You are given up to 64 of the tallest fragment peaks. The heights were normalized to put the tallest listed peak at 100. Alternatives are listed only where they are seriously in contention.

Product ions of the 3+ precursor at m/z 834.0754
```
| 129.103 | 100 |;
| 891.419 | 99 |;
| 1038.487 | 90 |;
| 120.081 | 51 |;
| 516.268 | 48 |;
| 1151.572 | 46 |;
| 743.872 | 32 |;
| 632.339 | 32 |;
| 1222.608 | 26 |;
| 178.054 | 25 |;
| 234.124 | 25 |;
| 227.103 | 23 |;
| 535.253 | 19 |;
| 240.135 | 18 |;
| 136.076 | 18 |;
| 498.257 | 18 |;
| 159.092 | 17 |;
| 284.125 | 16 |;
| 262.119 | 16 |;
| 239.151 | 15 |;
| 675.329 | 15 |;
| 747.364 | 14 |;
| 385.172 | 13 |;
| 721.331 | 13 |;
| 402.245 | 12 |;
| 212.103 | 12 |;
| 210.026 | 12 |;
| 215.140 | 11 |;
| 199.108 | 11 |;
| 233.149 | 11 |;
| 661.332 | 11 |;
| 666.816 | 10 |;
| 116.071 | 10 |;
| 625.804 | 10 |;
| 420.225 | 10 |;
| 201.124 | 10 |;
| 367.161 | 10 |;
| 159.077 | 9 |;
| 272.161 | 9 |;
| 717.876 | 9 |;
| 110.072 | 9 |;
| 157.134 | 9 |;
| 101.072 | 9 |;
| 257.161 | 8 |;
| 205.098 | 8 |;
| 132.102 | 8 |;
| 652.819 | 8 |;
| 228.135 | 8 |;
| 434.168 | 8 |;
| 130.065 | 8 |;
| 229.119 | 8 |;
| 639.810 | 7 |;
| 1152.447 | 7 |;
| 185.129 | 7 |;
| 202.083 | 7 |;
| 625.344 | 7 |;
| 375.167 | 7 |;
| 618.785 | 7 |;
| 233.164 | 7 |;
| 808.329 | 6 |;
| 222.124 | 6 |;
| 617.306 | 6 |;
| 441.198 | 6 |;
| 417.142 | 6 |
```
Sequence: KQYDWKDSNLALFGSDTERQV
Confidence: 99%
Next best: none close
Error: +0.5 ppm; Matched intensity: 51%; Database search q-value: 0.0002; Precursor neutral mass: 2499.204 Da; Residues the ladder does not order: K1-Q2, K6-L10, G14-S15, T17-E18, R19-V21
Peak identities: Imm-Q = 101.072 | Imm-F = 120.081 | Imm-Y = 136.076 | internal LA-CO = 157.134 | Imm-W = 159.092 | internal LA = 185.129 | internal SN = 202.083 | internal FG = 205.098 | y2-H2O = 228.135 | y2-NH3 = 229.119 | b2-H2O = 239.151 | b2-NH3 = 240.135 | b2 = 257.161 | y3 = 402.245 | b3 = 420.225 | b4 = 535.253 | y5 = 632.339 | b10^2 = 639.810 | b11-NH3^2 = 666.816 | b11^2 = 675.329 | b5 = 721.331 | y6 = 747.364 | y8 = 891.419 | y9 = 1038.487 | y10 = 1151.572 | y11 = 1222.608

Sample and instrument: Material from Macrostomum lignano was analysed. Conditions of this sample: strain: DV1; material: tail tissue; extract: deglycosylated. The protease used was Lys-N. Note that the data were acquired on Q Exactive with HCD fragmentation.